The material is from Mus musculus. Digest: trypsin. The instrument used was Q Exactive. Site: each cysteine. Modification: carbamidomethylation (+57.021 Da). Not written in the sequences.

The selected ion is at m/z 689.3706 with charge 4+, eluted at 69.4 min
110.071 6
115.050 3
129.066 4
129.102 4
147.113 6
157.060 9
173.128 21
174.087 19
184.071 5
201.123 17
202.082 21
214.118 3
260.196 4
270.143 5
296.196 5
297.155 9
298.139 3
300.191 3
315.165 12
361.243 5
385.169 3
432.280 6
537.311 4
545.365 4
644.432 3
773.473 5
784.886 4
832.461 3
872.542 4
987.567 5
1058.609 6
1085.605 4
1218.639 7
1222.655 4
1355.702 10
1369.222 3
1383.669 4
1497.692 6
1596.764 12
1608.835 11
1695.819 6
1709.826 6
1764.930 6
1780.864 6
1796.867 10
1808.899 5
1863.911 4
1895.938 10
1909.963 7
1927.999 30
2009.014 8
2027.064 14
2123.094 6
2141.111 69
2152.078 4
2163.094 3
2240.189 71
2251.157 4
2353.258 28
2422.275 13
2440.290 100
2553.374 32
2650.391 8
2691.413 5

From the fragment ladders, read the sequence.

For the precursor at m/z 689.3706 in charge state 4+, the neutral mass is 2753.453 Da.

Here is the y series, read from the C-terminus and starting from water plus a proton (19.018):
y1 147.113: +128.095 = K
y2 260.196: +113.083 = L/I
y3 361.243: +101.047 = T
y4 432.280: +71.037 = A
y5 545.365: +113.085 = L/I
y6 644.432: +99.067 = V
y7 773.473: +129.041 = E
y8 872.542: +99.069 = V
y9 987.567: +115.025 = D
y10 1058.609: +71.042 = A
y11 1218.639: +160.030 = C(+57.02)
y12 1355.702: +137.063 = H
y ion 1608.835: +253.133 = an unassigned stretch
y ion 1764.930: +156.095 = R
y ion 1927.999: +163.069 = Y
y ion 2027.064: +99.065 = V
y ion 2141.111: +114.047 = N
y ion 2240.189: +99.078 = V
y ion 2353.258: +113.069 = L/I
y ion 2440.290: +87.032 = S
y ion 2553.374: +113.084 = L/I
From the last y ion to the whole peptide (MH+): 201.09 = possibly N + S (order not shown)

Series: b; read from: N-terminus; start: a proton (1.007):
b2 202.082: +201.075 = possibly N + S (order not shown)
b3 315.165: +113.083 = L/I

Combined: <201.075>LSLVNVYR<253.133>HCADVEVLATLK. These steps give only the mass of each gap. Read L as L or I.

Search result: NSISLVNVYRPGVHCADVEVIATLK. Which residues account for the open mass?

- NS: calculated 201.075, observed 201.075
- PGV: calculated 253.143, observed 253.133
Total: 2753.453 Da calculated, 2753.453 Da from the precursor.

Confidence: high
Peak labels:
m/z 110.071: imm(H)
m/z 129.102: y1-H2O
m/z 147.113: y1
m/z 173.128: int SI-CO
m/z 174.087: a2
m/z 184.071: b2-H2O
m/z 201.123: int SI
m/z 202.082: b2
m/z 214.118: int VN
m/z 260.196: y2
m/z 297.155: b3-H2O
m/z 298.139: b3-NH3
m/z 300.191: int SLV
m/z 315.165: b3
m/z 361.243: y3
m/z 385.169: b4-NH3
m/z 432.280: y4
m/z 545.365: y5
m/z 644.432: y6
m/z 773.473: y7
m/z 872.542: y8
m/z 987.567: y9
m/z 1058.609: y10
m/z 1218.639: y11
m/z 1355.702: y12
m/z 1608.835: y15
m/z 1764.930: y16
m/z 1927.999: y17
m/z 2027.064: y18
m/z 2123.094: y19-H2O
m/z 2141.111: y19
m/z 2240.189: y20
m/z 2353.258: y21
m/z 2422.275: y22-H2O
m/z 2440.290: y22
m/z 2553.374: y23